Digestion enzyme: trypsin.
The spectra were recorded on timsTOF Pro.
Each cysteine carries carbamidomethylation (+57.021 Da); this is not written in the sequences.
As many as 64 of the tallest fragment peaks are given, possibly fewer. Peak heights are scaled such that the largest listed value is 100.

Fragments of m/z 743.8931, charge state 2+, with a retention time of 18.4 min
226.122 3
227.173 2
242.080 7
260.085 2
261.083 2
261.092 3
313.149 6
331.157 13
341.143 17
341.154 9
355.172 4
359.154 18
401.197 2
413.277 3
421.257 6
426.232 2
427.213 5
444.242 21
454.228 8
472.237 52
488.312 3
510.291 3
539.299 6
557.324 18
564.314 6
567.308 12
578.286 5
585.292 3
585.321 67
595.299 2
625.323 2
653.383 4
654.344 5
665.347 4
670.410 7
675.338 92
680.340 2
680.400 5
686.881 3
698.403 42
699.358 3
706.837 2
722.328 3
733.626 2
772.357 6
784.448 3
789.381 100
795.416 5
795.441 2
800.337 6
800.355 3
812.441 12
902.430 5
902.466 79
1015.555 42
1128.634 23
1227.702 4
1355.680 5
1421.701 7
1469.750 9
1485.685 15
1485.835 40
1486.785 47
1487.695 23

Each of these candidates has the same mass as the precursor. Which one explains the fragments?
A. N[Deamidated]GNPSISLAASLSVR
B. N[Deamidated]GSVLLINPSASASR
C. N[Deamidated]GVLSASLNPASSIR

B
Count the b and y ions that match: 0 for A, 13 for B and 2 for C.

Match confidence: very high
Peak labels:
227.173 internal-LL
260.085 b3
331.157 a4
341.143 b4-H2O
359.154 b4
444.242 a5
454.228 b5-H2O
472.237 b5
557.324 a6
567.308 b6-H2O
578.286 y6
585.321 b6
670.410 a7
675.338 y7
680.400 b7-H2O
698.403 b7
772.357 y8-NH3
784.448 a8
789.381 y8
795.416 b8-NH3
812.441 b8
902.466 y9
1015.555 y10
1128.634 y11
1227.702 y12
1486.785 p